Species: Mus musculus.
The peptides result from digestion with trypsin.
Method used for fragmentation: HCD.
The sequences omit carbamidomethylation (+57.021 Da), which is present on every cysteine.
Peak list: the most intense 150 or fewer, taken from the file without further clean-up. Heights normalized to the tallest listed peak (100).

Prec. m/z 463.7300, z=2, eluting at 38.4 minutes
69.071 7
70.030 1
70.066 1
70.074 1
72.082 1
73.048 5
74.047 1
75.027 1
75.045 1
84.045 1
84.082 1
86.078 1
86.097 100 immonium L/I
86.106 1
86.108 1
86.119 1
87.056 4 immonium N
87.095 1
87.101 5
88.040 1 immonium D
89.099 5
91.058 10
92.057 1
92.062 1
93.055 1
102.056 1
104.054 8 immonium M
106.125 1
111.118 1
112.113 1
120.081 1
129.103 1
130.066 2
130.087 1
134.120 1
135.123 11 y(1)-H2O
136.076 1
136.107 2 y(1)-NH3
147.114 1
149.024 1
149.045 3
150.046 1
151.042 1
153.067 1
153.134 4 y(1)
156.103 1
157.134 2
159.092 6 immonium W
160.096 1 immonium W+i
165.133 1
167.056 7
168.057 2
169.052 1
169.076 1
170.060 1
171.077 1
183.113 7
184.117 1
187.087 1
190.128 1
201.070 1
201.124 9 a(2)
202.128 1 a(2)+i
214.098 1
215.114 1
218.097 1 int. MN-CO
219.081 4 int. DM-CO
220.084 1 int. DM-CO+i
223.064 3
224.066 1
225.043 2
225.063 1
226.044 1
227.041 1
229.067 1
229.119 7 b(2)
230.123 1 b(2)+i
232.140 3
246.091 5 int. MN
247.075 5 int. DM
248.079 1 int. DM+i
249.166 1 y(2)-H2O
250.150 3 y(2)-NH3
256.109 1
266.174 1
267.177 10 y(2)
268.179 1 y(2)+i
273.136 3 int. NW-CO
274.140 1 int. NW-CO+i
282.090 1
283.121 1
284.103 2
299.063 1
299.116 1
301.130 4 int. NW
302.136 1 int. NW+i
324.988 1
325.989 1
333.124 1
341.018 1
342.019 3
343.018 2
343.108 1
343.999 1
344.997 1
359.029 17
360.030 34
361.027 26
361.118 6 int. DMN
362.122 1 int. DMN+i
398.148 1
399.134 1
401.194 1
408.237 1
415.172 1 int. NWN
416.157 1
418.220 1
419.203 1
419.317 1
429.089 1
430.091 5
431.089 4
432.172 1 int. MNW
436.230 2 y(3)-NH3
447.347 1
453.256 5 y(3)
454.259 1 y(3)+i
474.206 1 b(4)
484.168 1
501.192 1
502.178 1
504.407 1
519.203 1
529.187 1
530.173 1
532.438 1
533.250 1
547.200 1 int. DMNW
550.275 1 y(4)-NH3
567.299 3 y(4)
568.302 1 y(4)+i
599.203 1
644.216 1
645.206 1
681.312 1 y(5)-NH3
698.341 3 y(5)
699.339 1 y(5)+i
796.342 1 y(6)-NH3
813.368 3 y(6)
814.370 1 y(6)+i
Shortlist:
#1 IDMNWNK[+6.0201]	0.98
Modified residues: a heavy SILAC label on K7; Calculated monoisotopic mass: 925.4423 Da; Intensity explained: 52%; Cleavages seen: 6 of 6; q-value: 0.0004; Source protein: Sucrase-isomaltase, intestinal (Mgam, A0A571BF69); Precursor neutral mass: 925.445 Da